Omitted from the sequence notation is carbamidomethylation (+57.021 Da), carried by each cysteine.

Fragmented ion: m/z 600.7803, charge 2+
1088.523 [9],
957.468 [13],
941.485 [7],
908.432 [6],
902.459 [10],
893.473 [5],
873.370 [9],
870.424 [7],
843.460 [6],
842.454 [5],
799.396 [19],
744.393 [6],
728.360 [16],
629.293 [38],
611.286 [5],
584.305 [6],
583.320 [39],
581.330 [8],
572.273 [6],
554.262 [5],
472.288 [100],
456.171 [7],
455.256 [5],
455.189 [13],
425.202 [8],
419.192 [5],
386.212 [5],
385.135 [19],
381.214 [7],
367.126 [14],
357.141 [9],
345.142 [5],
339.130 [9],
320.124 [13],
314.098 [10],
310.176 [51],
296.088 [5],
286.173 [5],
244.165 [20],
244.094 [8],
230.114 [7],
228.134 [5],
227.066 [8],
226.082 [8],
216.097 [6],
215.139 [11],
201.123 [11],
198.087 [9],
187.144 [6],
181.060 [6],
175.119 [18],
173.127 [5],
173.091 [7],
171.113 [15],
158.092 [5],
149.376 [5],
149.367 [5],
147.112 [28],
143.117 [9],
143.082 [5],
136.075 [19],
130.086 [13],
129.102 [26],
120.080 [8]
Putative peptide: QDSAAVGFDYK, probability 99%
Precursor error: +0.1 ppm | Matched intensity: 51% | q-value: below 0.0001 | Protein match: Src substrate cortactin (CTTN, Q14247) | Position in protein: 280-290 | Species: Homo sapiens
Interpreted peaks: 147.112 is y1 +K | 310.176 is y2 +Y | 425.202 is y3 +D | 728.360 is y6 +VGF | 799.396 is y7 +A | 957.468 is y9 +SA | 244.094 is b2 +QD | 572.273 is b6 | 629.293 is b7 +G | 129.102 is y1-H2O | 130.086 is y1-NH3 | 226.082 is b2-H2O | 227.066 is b2-NH3 | 314.098 is b3-NH3 | 385.135 is b4-NH3 | 455.189 is b5-H2O | 456.171 is b5-NH3 | 554.262 is b6-H2O | 873.370 is b9-H2O | 216.097 is a2 | 143.082 is int AA | 143.117 is int AV-CO | 171.113 is int AV | 228.134 is int AVG | 230.114 is int SAA | 320.124 is int GFD | 345.142 is int DSAA | 419.192 is int VGFD | 120.080 is imm(F) | 136.075 is imm(Y)

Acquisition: Material from Homo sapiens was analysed. Conditions of this sample: strain: OSU-CLL; material: cells; treatment: alkyne-tagged analog 19; time: 2 h; extract: click-chemistry biotin azide streptavidin pull-down, tryptic digest. Enzymatic digestion was performed using trypsin. For these measurements the instrument was Orbitrap Fusion Lumos and fragmentation was done by HCD.